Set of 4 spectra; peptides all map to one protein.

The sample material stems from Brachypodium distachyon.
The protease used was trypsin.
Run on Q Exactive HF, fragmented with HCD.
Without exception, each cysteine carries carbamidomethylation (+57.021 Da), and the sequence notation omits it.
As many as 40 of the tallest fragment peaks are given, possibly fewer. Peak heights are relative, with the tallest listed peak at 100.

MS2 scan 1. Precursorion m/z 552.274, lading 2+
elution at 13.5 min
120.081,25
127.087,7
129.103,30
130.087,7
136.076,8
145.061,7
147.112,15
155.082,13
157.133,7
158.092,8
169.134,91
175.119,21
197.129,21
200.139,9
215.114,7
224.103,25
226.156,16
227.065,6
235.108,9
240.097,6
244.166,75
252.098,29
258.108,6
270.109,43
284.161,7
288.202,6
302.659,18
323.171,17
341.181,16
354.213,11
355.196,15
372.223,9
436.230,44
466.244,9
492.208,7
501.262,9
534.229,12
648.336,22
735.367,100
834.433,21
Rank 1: DGPVSFEQPK
P(correct): 99%
Peaks accounted for:
147.112 → y1
244.166 → y2
372.223 → y3
501.262 → y4
648.336 → y5
735.367 → y6
834.433 → y7
466.244 → y8^2
270.109 → b3
129.103 → y1-18
130.087 → y1-17
226.156 → y2-18
354.213 → y3-18
355.196 → y3-17
252.098 → b3-18
145.061 → a2
127.087 → int. GP-28
155.082 → int. GP
169.134 → int. PV-28
197.129 → int. PV
235.108 → int. SF
240.097 → int. EQ-18
258.108 → int. EQ
284.161 → int. PVS
341.181 → int. GPVS
492.208 → int. SFEQ
120.081 → F immonium

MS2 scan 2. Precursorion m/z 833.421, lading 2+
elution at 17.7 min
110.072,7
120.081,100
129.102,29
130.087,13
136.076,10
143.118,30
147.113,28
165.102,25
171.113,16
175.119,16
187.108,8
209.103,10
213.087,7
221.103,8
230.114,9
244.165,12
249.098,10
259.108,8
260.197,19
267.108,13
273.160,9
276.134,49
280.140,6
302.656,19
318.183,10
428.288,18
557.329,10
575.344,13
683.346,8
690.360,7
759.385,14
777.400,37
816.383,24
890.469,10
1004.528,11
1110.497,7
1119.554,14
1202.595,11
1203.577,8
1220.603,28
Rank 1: GIFQTDNISDESVIK
P(correct): 99%
Peaks accounted for:
147.113 → y1
260.197 → y2
575.344 → y5
690.360 → y6
777.400 → y7
1004.528 → y9
1119.554 → y10
1220.603 → y11
171.113 → b2
318.183 → b3
129.102 → y1-18
130.087 → y1-17
428.288 → y4-18
557.329 → y5-18
759.385 → y7-18
1202.595 → y11-18
1203.577 → y11-17
143.118 → a2
187.108 → int. SV
230.114 → int. QT
276.134 → int. FQ
120.081 → F immonium

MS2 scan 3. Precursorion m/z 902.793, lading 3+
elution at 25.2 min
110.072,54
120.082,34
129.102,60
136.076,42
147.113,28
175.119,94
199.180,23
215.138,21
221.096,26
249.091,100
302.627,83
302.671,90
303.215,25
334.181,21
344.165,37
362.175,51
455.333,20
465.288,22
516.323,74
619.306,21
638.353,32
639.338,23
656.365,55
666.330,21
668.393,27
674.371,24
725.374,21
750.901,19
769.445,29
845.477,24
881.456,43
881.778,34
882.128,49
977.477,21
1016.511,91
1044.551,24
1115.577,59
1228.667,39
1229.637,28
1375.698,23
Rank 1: M[Oxidation]TIEKLLEYGHM[Oxidation]LVQEQDNVKR
P(correct): 99%
Peaks accounted for:
175.119 → y1
303.215 → y2
516.323 → y4
1016.511 → y8
1115.577 → y9
1228.667 → y10
1375.698 → y11
1229.637 → y20^2
249.091 → b2
362.175 → b3
619.306 → b5
845.477 → b7
666.330 → b11^2
344.165 → b3-18
668.393 → b6-64
221.096 → a2
334.181 → a3
881.456 → precursor-64^3
215.138 → int. TI
110.072 → H immonium
136.076 → Y immonium

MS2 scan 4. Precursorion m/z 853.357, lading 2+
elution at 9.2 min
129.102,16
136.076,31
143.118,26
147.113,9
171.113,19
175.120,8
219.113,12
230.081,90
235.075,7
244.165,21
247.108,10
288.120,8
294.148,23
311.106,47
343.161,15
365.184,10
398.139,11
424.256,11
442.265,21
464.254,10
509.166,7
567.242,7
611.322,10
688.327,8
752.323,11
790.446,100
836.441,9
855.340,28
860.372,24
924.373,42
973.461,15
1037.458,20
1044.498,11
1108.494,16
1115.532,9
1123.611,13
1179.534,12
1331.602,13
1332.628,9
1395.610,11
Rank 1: YM[Oxidation]SEAALGDANSDAM[Oxidation]K
P(correct): 99%
Peaks accounted for:
147.113 → y1
294.148 → y2
365.184 → y3
567.242 → y5
752.323 → y7
924.373 → y9
1037.458 → y10
1108.494 → y11
1179.534 → y12
1395.610 → y14
311.106 → b2
398.139 → b3
129.102 → y1-18
688.327 → y7-64
860.372 → y9-64
973.461 → y10-64
1044.498 → y11-64
1115.532 → y12-64
1331.602 → y14-64
247.108 → b2-64
509.166 → b4-18
288.120 → int. SEA
136.076 → Y immonium

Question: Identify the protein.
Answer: Ribulose bisphosphate carboxylase/oxygenase activase, chloroplastic (LOC100836073, I1IJ15).

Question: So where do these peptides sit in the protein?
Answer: GIFQTDNISDESVIK (309-323), DGPVSFEQPK (369-378), MTIEKLLEYGHMLVQEQDNVKR (379-400), YMSEAALGDANSDAMK (407-422).

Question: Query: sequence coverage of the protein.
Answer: Residues covered: 63; residues in the protein: 465; coverage: 14%.